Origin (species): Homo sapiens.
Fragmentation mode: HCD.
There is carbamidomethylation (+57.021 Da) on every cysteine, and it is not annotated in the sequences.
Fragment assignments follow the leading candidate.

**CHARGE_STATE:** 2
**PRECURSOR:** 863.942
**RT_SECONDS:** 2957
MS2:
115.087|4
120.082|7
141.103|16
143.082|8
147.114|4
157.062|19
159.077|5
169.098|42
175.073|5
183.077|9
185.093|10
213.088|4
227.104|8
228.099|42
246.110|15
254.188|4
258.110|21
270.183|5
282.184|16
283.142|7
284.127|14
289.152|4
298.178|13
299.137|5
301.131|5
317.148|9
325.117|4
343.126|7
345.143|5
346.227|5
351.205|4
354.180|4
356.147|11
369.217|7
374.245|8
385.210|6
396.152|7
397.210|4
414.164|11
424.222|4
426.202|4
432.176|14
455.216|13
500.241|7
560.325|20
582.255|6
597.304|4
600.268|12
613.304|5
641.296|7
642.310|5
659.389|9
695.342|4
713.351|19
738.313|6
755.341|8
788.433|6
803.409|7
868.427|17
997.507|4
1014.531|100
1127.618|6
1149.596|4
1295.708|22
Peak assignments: 115.087 (internal AA-CO); 141.103 (internal PA-CO); 143.082 (internal AA); 147.114 (y_1+); 157.062 (b_2-H2O+); 159.077 (internal SA); 169.098 (internal PA); 175.073 (b_2+); 185.093 (internal DP-CO); 213.088 (internal DP); 227.104 (internal PE); 228.099 (b_3-H2O+); 246.110 (b_3+); 258.110 (internal AAD); 282.184 (internal PAI); 284.127 (internal ADP); 289.152 (a_4+); 299.137 (b_4-H2O+); 301.131 (internal WN); 317.148 (b_4+); 345.143 (internal SAAD); 356.147 (internal PEE); 374.245 (y_3+); 397.210 (internal DPAI); 414.164 (b_5-H2O+); 432.176 (b_5+); 455.216 (internal PEEV); 560.325 (y_4+); 582.255 (b_7-H2O+); 600.268 (b_7+); 641.296 (internal PEEVW); 659.389 (y_5+); 695.342 (b_8-H2O+); 713.351 (b_8+); 755.341 (internal PEEVWN); 788.433 (y_6+); 997.507 (y_8-NH3+); 1014.531 (y_8+); 1127.618 (y_9+); 1295.708 (y_11+)
Likeliest peptide: SSAADPAIPEEVWNIK (very strong)
Molecular formula: C77H119N19O26
Cleavages seen: 11 of 15
Protein: Serine/threonine-protein kinase B-raf (BRAF, P15056)
Taxon: Homo sapiens
Order not fixed by the main ion series: P6-A7, P9-E10, N14-I15